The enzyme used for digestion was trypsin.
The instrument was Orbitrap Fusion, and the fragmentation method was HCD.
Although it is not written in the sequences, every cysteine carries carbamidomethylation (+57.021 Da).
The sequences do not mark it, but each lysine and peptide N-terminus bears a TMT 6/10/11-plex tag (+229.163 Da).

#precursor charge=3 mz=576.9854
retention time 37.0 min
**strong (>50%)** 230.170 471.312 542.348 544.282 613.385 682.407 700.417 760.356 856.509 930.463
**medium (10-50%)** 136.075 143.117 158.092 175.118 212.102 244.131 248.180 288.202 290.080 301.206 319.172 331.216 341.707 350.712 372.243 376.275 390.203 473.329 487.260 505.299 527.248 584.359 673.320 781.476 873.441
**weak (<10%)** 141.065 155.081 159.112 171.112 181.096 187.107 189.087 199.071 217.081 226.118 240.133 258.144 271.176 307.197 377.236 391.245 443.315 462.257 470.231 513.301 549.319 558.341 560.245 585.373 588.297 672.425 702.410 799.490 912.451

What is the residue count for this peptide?
It contains 17 residues.

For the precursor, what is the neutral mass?
1727.934 Da, obtained as 3 × (m/z − 1.00728).

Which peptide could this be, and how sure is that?
AAVAASVGLSEGPAGSR
Match probability: 99%
Runners-up: none

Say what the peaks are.
mz,ion
700.417,b6
544.282,y6
760.356,y8
542.348,b4
682.407,b6-H2O
613.385,b5
471.312,b3
930.463,y10
230.170,tag ion
856.509,b8
175.118,y1
487.260,y5
673.320,y7
372.243,b2
143.117,int AV-CO
873.441,y9
244.131,y5(2+)
301.206,b1
158.092,y1-NH3
319.172,y3
781.476,b7-H2O
217.081,int SE
171.112,int AV
159.112,int SV-CO
799.490,b7
672.425,a6
470.231,y5-NH3
443.315,a3
189.087,int SE-CO
912.451,y10-H2O
240.133,int ASV-H2O
226.118,int GPA
187.107,int SV
199.071,int SE-H2O
155.081,int GP
258.144,int ASV

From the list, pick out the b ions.
b1, b2, b3, b4, b5, b6, b7 and b8.